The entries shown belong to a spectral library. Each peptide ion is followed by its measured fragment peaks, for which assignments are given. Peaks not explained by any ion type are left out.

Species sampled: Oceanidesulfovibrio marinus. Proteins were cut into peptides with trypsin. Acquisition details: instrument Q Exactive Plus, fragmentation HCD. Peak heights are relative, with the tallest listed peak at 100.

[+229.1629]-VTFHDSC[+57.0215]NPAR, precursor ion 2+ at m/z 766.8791
157.1080 [5] [y1-H2O]
158.0924 [7] [y1-NH3]
169.0969 [4] [internal PA]
175.1190 [70] [y1]
230.1703 [85] [intact tag]
301.2434 [41] [a1]
326.1824 [18] [y3-NH3]
329.2383 [66] [b1]
343.2090 [17] [y3]
412.2743 [4] [b2-H2O]
430.2862 [27] [b2]
440.2250 [9] [y4-NH3]
457.2511 [5] [y4]
549.3594 [5] [a3]
559.3434 [4] [b3-H2O]
577.3555 [20] [b3]
595.7772 [20] [b8++]
679.8218 [5] [b10++]
704.3145 [100] [y6]
714.4109 [15] [b4]
757.8721 [25] [prec-H2O++]
758.3715 [29] [prec-NH3++]
819.3413 [17] [y7]
829.4407 [61] [b5]
956.4000 [16] [y8]
1103.4675 [15] [y9]
1190.5367 [10] [b8]
1204.5175 [54] [y10]
How sure: 0.99

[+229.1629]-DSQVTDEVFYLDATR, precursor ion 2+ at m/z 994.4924
120.0809 [23] [imm(F)]
136.0756 [10] [imm(Y)]
175.1187 [37] [y1]
230.1699 [42] [intact tag]
259.1396 [9] [y2-NH3]
345.1967 [45] [b1]
347.2029 [100] [y3]
432.2278 [11] [b2]
560.2872 [37] [b3]
659.3545 [22] [b4]
760.4036 [10] [b5]
875.4299 [36] [b6]
885.4420 [10] [y7]
985.4908 [24] [prec-H2O++]
1004.4732 [20] [b7]
1103.5402 [20] [b8]
1113.5585 [25] [y9]
1250.6096 [13] [b9]
1329.6299 [19] [y11]
1428.7040 [9] [y12]
1641.7855 [15] [b12]
1643.7914 [18] [y14]
How sure: 0.99

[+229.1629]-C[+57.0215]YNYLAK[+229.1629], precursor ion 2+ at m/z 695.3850
136.0754 [22] [imm(Y)]
230.1697 [100] [intact tag]
362.2050 [12] [a1]
376.2747 [57] [y1]
390.1996 [26] [b1]
447.3116 [25] [y2]
553.2629 [9] [b2]
560.3967 [15] [y3]
667.3065 [12] [b3]
686.8730 [17] [prec-NH3++]
830.3671 [14] [b4]
837.5019 [9] [y5]
943.4484 [15] [b5]
1000.5641 [14] [y6]
1014.4970 [10] [b6]
How sure: 0.99

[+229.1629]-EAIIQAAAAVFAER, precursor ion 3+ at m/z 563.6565
101.0712 [22] [imm(Q)]
115.0867 [5] [internal AA-CO]
120.0809 [13] [imm(F)]
143.0813 [10] [internal AA]
143.1174 [3] [internal AV-CO]
158.0918 [3] [y1-NH3]
171.1122 [2] [internal AV]
172.1078 [4] [internal QA-CO]
175.1186 [22] [y1]
200.1029 [5] [internal QA]
201.0867 [2] [internal AE]
214.1180 [7] [internal AAA]
230.1702 [6] [intact tag]
242.1494 [19] [internal IQ]
271.1393 [3] [internal QAA]
287.1340 [3] [y2-NH3]
304.1606 [5] [y2]
313.1861 [4] [internal IQA]
358.1717 [4] [y3-NH3]
359.2115 [3] [b1]
375.1979 [11] [y3]
430.2491 [16] [b2]
505.2397 [3] [y4-NH3]
508.2693 [3] [y10-H2O++]
515.3387 [3] [a3]
522.2662 [32] [y4]
543.3332 [100] [b3]
621.3352 [29] [y5]
656.4172 [47] [b4]
692.3717 [36] [y6]
763.4091 [38] [y7]
784.4752 [16] [b5]
834.4460 [21] [y8]
855.5143 [7] [b6]
905.4832 [20] [y9]
926.5472 [2] [b7]
1033.5393 [3] [y10]
How sure: 0.99

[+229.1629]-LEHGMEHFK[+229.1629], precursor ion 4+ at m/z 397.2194
102.0553 [5] [imm(E)]
110.0714 [100] [imm(H)]
120.0808 [53] [imm(F)]
161.0742 [2] [internal GM-CO]
189.0686 [3] [internal GM]
230.1698 [28] [intact tag]
249.0978 [3] [internal EH-H2O]
262.1753 [4] [y2++]
267.1089 [5] [internal EH]
305.1811 [13] [b3++]
315.2591 [4] [a1]
330.7044 [10] [y3++]
333.6916 [21] [b4++]
343.2536 [12] [b1]
355.1776 [3] [b7+++]
372.1933 [4] [y7+++]
376.2748 [54] [y1]
392.7163 [2] [prec-H2O++++]
399.2112 [6] [b5++]
444.3016 [7] [a2]
455.1689 [5] [internal EHGM]
463.7331 [16] [b6++]
472.2962 [31] [b2]
489.2570 [14] [y6++]
523.3431 [28] [y2]
532.2626 [5] [b7++]
609.3552 [2] [b3]
660.4034 [3] [y3]
666.3764 [2] [b4]
926.4617 [5] [b6]
How sure: 0.99